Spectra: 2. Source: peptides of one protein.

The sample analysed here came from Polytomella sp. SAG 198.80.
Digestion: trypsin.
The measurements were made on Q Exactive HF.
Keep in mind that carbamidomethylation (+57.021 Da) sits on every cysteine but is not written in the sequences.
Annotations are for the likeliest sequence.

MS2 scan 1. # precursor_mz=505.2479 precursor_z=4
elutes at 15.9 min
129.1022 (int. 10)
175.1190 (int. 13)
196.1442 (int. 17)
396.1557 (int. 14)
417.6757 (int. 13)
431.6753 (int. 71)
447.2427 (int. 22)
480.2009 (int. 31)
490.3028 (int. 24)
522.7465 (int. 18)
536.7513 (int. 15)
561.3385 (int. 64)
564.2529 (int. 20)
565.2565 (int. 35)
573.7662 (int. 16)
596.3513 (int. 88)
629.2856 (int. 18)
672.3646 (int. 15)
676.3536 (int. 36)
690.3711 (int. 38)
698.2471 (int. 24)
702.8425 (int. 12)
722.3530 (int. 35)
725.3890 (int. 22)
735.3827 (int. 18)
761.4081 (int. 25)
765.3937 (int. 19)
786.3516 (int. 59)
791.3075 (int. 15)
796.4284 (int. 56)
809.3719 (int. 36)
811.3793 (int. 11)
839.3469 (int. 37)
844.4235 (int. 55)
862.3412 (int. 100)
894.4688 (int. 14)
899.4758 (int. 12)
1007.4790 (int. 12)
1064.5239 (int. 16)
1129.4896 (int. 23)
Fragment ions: 175.1190 (y1 +R), 490.3028 (y4 +TLT), 561.3385 (y5 +A), 690.3711 (y6 +E), 761.4081 (y7 +A), 791.3075 (b8), 396.1557 (b8^2), 862.3412 (b9 +A), 431.6753 (b9^2), 480.2009 (b10^2 +P), 536.7513 (b11^2 +L), 1129.4896 (b12 +G), 565.2565 (b12^2), 629.2856 (b13^2 +Q), 672.3646 (y6-H2O)
Proposed sequence: ADSHDAHGAPLGQAEATLTR
ID confidence: 0.99

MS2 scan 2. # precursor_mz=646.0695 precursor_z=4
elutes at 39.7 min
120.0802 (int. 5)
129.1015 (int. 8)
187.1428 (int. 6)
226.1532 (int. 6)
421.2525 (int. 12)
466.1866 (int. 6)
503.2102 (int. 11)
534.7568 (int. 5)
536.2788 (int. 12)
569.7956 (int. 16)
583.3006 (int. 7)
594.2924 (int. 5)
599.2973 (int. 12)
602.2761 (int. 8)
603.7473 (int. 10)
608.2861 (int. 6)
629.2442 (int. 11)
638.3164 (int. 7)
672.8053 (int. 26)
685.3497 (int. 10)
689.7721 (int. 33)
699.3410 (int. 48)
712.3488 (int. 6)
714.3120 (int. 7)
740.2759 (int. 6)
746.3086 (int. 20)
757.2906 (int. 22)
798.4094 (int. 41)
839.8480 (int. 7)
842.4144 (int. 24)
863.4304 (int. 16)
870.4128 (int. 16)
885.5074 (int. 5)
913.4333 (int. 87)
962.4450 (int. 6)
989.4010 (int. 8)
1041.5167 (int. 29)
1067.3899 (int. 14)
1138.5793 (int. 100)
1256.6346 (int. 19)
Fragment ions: 421.2525 (y3 +VFR), 536.2788 (y4 +D), 699.3410 (y5 +Y), 798.4094 (y6 +V), 913.4333 (y7 +D), 1041.5167 (y8 +K), 1138.5793 (y9 +P), 569.7956 (y9^2), 842.4144 (b7), 534.7568 (b9^2 +PE), 608.2861 (b10^2 +F), 672.8053 (b11^2 +E), 226.1532 (int(PK)), 503.2102 (int(PEFE)), 602.2761 (int(PEFEV)), 120.0802 (imm F)
Proposed sequence: KNLGYEHPEFEVPKDVYDVFR
ID confidence: 0.99

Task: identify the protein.
Transketolase (PPAR00522_LOCUS13317, A0A7S0V5K1, Polytomella parva).

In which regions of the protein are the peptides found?
ADSHDAHGAPLGQAEATLTR (311-330), KNLGYEHPEFEVPKDVYDVFR (331-351).

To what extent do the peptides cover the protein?
Sequence coverage: 41/510 residues, 8%.